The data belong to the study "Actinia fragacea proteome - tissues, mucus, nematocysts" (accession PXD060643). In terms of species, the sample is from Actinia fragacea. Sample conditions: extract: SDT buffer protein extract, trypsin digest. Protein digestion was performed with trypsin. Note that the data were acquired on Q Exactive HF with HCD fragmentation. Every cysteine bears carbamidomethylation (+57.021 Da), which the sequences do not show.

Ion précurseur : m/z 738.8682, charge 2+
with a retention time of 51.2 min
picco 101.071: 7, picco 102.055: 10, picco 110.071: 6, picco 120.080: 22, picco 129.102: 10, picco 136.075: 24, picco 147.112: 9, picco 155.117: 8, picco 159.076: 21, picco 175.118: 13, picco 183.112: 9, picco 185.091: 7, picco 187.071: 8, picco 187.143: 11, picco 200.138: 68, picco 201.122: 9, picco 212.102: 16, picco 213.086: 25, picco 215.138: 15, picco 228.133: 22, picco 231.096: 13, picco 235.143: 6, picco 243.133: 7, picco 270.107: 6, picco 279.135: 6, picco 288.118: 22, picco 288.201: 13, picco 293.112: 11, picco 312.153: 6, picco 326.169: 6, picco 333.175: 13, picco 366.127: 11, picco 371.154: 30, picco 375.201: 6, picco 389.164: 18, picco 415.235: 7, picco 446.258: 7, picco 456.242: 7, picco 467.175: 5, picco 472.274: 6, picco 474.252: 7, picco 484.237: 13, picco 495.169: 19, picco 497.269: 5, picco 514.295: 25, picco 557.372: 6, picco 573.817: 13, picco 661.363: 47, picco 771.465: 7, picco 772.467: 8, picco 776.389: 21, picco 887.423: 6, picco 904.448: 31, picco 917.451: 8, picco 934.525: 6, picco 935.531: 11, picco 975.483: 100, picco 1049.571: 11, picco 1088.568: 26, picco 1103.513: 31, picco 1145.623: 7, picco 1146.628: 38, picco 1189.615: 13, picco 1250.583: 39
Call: TGETIAQDFPEIR
Confidence in the match: 99%
PTMs: none
Calculated mass: 1475.7256 Da
Annotated peaks:
- 175.12: y1
- 288.20: y2
- 514.30: y4
- 661.36: y5
- 776.39: y6
- 904.45: y7
- 975.48: y8
- 1088.57: y9
- 1189.62: y10
- 159.08: b2
- 288.12: b3
- 389.16: b4
- 497.27: y4-17
- 887.42: y7-17
- 270.11: b3-18
- 371.15: b4-18
- 484.24: b5-18
- 187.07: GE internal
- 187.14: TI-28 internal
- 213.09: ET-18 internal
- 215.14: TI internal
- 231.10: ET internal
- 243.13: EI internal
- 101.07: immonium Q
- 102.06: immonium E
- 120.08: immonium F